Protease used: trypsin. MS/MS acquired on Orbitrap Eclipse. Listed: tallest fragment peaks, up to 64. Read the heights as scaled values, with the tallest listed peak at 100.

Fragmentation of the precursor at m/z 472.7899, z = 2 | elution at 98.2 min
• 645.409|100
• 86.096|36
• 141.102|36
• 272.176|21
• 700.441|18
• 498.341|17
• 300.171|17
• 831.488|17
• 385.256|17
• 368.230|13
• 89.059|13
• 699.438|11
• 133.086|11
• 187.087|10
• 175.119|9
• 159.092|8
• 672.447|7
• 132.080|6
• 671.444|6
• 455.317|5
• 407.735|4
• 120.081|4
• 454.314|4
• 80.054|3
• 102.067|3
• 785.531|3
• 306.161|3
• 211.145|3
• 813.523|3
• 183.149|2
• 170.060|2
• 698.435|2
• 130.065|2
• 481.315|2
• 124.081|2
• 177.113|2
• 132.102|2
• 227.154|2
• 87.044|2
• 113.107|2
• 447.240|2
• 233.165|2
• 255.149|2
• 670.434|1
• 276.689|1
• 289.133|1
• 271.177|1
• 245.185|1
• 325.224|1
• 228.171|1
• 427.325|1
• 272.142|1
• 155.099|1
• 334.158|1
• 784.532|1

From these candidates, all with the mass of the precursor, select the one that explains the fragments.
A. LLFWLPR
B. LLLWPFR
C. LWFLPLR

C.

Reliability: 0.99
Explained peaks: 175.119: y(1)+; 385.256: y(3)+; 498.341: y(4)+; 645.409: y(5)+; 831.488: y(6)+; 300.171: b(2)+; 447.240: b(3)+; 271.177: y(2)-NH3+; 368.230: y(3)-NH3+; 481.315: y(4)-NH3+; 407.735: y(6)-NH3++; 272.176: a(2)+; 183.149: internal-LP-CO; 211.145: internal-LP; 306.161: internal-WF-CO; 334.158: internal-WF; 86.096: Imm-L/I; 120.081: Imm-F; 159.092: Imm-W